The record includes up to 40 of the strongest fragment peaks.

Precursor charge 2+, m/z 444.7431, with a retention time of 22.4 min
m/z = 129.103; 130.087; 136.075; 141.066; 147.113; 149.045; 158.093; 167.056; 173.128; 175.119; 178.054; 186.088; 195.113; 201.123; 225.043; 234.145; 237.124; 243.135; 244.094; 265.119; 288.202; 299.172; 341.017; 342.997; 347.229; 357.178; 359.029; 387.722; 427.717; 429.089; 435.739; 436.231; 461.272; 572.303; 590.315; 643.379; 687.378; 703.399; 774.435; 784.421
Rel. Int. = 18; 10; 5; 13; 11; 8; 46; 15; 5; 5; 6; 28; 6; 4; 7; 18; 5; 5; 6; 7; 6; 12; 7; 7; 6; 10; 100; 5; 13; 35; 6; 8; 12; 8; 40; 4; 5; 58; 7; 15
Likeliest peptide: NALENLSK (0.99)
Modified residues: none | Calculated mass: 887.4712 Da | Explained intensity: 55% | Bonds covered: 7 of 7 | Species: Dictyostelium discoideum | Measured neutral mass: 887.472 Da
Explained peaks: 147.11 (y1), 234.15 (y2), 347.23 (y3), 461.27 (y4), 590.32 (y5), 703.40 (y6), 774.44 (y7), 387.72 (y7++), 186.09 (b2), 299.17 (b3), 129.10 (y1-H2O), 130.09 (y1-NH3), 572.30 (y5-H2O), 158.09 (a2), 435.74 (p-H2O++), 436.23 (p-NH3++), 173.13 (internal-LS-CO), 201.12 (internal-LS), 243.14 (internal-LE), 244.09 (internal-EN), 357.18 (internal-LEN)

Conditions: The sample derives from Dictyostelium discoideum. Conditions of this sample: strain: AX3; genotype: wild type; treatment: immunoprecipitation with anti-O-Ser-fucose antibody; extract: anti-FOS immunoprecipitate. Digestion was done with trypsin. MS2 spectra: HCD, acquired on Q Exactive Plus.